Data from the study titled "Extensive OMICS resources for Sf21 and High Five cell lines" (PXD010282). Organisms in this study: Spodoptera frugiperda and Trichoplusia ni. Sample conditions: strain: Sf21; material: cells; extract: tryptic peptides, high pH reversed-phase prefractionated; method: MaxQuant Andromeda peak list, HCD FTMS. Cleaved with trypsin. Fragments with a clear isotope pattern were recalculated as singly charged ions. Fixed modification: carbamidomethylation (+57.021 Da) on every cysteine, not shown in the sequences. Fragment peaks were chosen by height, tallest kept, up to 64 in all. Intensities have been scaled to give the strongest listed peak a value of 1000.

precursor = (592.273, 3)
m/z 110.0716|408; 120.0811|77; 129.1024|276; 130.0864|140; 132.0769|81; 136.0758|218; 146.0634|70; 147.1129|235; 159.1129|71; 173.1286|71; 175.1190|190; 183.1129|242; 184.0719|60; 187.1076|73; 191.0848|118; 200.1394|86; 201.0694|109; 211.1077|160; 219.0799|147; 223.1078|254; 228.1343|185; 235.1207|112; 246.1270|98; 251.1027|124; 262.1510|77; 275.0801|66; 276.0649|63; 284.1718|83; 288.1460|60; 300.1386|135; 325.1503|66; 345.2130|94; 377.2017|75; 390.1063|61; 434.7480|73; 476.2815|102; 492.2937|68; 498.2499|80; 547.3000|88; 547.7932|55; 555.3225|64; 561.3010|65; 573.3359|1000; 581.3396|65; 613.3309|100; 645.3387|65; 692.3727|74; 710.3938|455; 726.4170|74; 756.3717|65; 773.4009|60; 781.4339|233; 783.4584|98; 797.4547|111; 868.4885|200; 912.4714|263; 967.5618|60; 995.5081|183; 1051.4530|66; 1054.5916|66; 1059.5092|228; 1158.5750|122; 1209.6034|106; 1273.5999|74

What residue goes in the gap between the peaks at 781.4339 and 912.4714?
Delta = 131.0375; match: methionine (M) (residue mass 131.0405).

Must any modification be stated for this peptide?
The answer is yes: oxidation on M7.

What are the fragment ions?
| m/z | ion |
|---|---|
| 175.1190 | y1 |
| 262.1510 | y2 |
| 476.2815 | y4 |
| 573.3359 | y5 |
| 710.3938 | y6 |
| 781.4339 | y7 |
| 912.4714 | y8 |
| 1059.5092 | y9 |
| 1158.5750 | y10 |
| 1273.5999 | y11 |
| 228.1343 | b2 |
| 555.3225 | y5-18 |
| 995.5081 | y9-64 |
| 1209.6034 | y11-64 |
| 211.1077 | b2-17 |
| 325.1503 | b3-17 |
| 200.1394 | a2 |
| 235.1207 | int(HP) |
| 275.0801 | int(NC) |
| 276.0649 | int(CD) |
| 390.1063 | int(NCD) |
| 110.0716 | Imm-H |

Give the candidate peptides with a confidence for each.
* LNNCDVM(+15.99)MAHPTISR: 95%

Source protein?
Kanadaptin (LOC118280266, A0A9R0ESG2, Spodoptera frugiperda), residues 121 to 135 (not unique: other genes encoding it, 1).

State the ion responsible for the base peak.
The ion at m/z 573.3359 is y5, corresponding to the last 5 residues (PTISR), charge 1+.

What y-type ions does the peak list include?
y1, y2, y4, y5, y6, y7, y8, y9, y10 and y11.